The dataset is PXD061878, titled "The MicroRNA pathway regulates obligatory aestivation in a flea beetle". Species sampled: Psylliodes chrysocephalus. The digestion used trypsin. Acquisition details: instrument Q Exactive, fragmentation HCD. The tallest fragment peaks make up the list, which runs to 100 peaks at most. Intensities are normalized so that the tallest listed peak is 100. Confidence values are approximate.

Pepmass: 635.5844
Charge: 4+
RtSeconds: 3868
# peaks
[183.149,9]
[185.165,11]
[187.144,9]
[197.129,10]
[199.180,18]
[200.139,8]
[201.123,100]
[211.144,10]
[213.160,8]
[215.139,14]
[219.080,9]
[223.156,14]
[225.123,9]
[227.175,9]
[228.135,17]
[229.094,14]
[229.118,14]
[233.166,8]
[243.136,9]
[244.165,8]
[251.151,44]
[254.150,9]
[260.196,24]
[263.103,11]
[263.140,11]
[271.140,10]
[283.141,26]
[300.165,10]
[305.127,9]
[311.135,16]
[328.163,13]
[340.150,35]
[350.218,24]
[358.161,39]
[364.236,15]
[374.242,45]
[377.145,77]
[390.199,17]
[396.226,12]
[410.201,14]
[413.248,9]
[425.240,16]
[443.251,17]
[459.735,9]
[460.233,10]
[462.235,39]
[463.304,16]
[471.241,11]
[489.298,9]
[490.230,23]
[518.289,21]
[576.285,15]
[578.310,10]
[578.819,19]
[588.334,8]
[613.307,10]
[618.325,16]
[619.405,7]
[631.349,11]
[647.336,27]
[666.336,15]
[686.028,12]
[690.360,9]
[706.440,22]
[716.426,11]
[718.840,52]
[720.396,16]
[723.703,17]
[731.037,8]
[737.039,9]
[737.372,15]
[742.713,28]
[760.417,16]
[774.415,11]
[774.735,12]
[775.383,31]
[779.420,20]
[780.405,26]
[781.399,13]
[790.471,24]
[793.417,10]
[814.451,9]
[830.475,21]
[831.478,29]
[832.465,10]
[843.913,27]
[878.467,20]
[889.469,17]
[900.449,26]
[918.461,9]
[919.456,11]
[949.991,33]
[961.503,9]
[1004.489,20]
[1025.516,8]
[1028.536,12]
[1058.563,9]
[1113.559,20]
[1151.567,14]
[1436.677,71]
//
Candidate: SIIGNGVVIHLPGMFDEIEKNEK, probability 99%
Mods: none; Formula: C113H183N29O35S; Calculated mass: 2538.3152 Da; Precursor mass error: -2.6 ppm; Matched intensity: 41%; Cleavages seen: 15 of 22; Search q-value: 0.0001; Source protein: Adenylosuccinate synthetase (PSYICH_LOCUS11060, A0A9P0CX26); Organism: Psylliodes chrysocephalus
Matched peaks: 201.12 [b(2)+] | 229.09 [GNG internal] | 254.15 [y(6)+++] | 271.14 [NGV internal] | 328.16 [GNGV internal] | 340.15 [DEI-H2O internal] | 350.22 [VIH internal] | 358.16 [DEI internal] | 364.24 [IHL internal] | 390.20 [y(3)+] | 463.30 [VIHL internal] | 518.29 [y(4)+] | 576.29 [y(9)++] | 647.34 [y(5)+] | 718.84 [y(12)++] | 723.70 [y(19)+++] | 742.71 [y(20)+++] | 760.42 [y(6)+] | 775.38 [y(13)++] | 780.41 [y(21)+++] | 843.91 [y(14)++] | 889.47 [y(7)+] | 900.45 [y(15)++] | 949.99 [y(16)++] | 1004.49 [y(8)+] | 1113.56 [y(20)++] | 1151.57 [y(9)+] | 1436.68 [y(12)+]